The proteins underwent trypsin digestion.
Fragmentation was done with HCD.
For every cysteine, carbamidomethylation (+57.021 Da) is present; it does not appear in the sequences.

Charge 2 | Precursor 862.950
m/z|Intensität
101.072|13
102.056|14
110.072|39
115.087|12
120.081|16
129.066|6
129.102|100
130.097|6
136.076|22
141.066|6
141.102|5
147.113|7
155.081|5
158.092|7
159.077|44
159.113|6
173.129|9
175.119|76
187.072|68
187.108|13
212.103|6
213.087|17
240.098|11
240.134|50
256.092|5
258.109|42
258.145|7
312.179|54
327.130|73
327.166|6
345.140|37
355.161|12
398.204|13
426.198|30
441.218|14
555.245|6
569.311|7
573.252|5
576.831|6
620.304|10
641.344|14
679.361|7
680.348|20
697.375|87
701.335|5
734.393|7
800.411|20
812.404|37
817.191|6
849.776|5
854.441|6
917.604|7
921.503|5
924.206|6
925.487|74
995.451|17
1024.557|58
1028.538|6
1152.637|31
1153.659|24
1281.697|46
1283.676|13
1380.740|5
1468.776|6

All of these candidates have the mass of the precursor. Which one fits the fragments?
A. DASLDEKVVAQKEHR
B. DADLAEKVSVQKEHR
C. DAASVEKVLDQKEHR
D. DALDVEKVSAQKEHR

Choice C (DAASVEKVLDQKEHR).

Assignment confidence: 99%
Marked peaks: 175.119 is y1 | 312.179 is y2 | 441.218 is y3 | 569.311 is y4 | 697.375 is y5 | 812.404 is y6 | 925.487 is y7 | 1024.557 is y8 | 1152.637 is y9 | 576.831 is y9 2+ | 1281.697 is y10 | 641.344 is y10 2+ | 1380.740 is y11 | 734.393 is y12 2+ | 187.072 is b2 | 258.109 is b3 | 345.140 is b4 | 573.252 is b6 | 701.335 is b7 | 800.411 is b8 | 1028.538 is b10 | 158.092 is y1-NH3 | 679.361 is y5-H2O | 680.348 is y5-NH3 | 240.098 is b3-H2O | 327.130 is b4-H2O | 426.198 is b5-H2O | 555.245 is b6-H2O | 159.077 is a2 | 854.441 is prec-NH3 2+ | 159.113 is internal SV-CO | 187.108 is internal SV | 240.134 is internal EK-H2O | 258.145 is internal EK | 101.072 is Imm-Q | 102.056 is Imm-E | 110.072 is Imm-H